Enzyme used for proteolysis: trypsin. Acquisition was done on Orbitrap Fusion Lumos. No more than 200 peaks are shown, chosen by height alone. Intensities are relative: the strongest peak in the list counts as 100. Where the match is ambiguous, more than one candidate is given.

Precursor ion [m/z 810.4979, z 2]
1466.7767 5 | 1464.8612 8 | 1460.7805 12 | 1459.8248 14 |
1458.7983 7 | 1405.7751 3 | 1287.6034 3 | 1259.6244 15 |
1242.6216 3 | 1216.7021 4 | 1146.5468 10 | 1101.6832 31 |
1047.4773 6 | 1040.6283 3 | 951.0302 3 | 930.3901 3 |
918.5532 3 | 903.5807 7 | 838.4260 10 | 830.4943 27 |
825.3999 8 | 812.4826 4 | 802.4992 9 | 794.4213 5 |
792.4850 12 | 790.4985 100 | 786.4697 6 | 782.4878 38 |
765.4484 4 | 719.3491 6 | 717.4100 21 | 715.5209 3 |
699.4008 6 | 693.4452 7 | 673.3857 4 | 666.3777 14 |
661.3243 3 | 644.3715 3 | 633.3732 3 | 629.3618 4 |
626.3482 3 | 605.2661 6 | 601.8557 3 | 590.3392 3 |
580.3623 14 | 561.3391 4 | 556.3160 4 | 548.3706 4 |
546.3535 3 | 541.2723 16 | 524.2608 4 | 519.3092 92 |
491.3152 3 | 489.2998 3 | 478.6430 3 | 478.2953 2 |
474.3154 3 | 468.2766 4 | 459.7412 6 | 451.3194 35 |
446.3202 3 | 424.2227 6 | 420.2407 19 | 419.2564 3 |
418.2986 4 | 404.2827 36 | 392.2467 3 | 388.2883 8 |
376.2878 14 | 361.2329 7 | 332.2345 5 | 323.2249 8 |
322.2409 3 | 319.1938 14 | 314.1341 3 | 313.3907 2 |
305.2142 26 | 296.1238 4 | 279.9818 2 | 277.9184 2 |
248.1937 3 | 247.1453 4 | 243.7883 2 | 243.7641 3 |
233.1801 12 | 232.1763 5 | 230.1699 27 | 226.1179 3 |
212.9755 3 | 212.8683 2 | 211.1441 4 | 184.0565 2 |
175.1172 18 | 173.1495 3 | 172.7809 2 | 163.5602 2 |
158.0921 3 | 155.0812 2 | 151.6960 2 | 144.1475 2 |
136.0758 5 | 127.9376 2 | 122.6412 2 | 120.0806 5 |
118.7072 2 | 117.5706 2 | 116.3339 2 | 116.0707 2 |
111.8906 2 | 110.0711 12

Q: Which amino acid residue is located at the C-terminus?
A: Lysine, symbol K.

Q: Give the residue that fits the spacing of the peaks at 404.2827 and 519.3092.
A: Difference 115.0265, in line with aspartate (D) (residue mass 115.0269).

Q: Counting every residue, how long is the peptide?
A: A total of 9 residues.

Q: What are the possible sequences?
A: [+304.2071]-VDPTIPLEK[+304.2071] [99%]

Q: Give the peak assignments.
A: 451.3194 [y1]; 580.3623 [y2]; 693.4452 [y3]; 790.4985 [y4]; 903.5807 [y5]; 1101.6832 [y7]; 1216.7021 [y8]; 404.2827 [b1]; 519.3092 [b2]; 717.4100 [b4]; 830.4943 [b5]; 1040.6283 [b7]; 699.4008 [b4-H2O]; 812.4826 [b5-H2O]; 376.2878 [a1]; 491.3152 [a2]; 802.4992 [a5]; 211.1441 [int(IP)]; 296.1238 [int(DPT-H2O)]; 314.1341 [int(DPT)]; 305.2142 [tag ion]

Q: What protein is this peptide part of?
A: SH2 domain-containing adapter protein B (Shb, Q6PD21), residues 393 to 401.

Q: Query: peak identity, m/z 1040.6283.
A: The ion b7 gives the peak at m/z 1040.6283; it corresponds to the first 7 residues (VDPTIPL), charge 1+.

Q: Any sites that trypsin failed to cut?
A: No, none.

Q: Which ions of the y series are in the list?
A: y1, y2, y3, y4, y5, y7 and y8.